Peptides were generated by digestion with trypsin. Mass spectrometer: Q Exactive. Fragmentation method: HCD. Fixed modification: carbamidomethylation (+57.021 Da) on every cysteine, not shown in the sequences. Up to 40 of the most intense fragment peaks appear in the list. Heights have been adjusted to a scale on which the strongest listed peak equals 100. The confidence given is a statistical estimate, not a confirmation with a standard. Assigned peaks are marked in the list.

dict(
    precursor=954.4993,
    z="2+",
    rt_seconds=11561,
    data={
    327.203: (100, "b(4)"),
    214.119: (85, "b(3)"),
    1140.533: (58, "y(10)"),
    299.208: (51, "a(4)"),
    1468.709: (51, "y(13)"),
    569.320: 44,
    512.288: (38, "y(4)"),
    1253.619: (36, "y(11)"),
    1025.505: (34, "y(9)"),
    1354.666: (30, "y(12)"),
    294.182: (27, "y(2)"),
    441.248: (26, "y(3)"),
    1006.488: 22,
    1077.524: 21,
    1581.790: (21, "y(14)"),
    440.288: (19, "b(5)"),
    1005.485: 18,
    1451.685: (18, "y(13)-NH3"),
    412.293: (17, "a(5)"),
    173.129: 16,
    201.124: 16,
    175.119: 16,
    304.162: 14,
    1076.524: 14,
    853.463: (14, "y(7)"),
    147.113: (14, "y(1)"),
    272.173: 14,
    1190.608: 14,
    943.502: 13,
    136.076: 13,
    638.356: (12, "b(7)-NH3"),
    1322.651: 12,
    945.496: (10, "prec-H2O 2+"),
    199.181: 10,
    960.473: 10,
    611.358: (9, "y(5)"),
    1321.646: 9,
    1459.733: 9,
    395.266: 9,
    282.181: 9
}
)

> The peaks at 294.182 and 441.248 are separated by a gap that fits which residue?
Observed 147.066, residue mass 147.068, matched to phenylalanine (F).

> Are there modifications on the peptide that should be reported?
Yes. Present: deamidation on N9.

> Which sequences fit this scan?
GGVIINTLN[Deamidated]GDQNVAFFK, probability 0.99

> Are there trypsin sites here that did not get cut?
No, none.

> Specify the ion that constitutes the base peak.
The ion b(4) accounts for m/z 327.203: the first 4 residues (GGVI), charge 1+.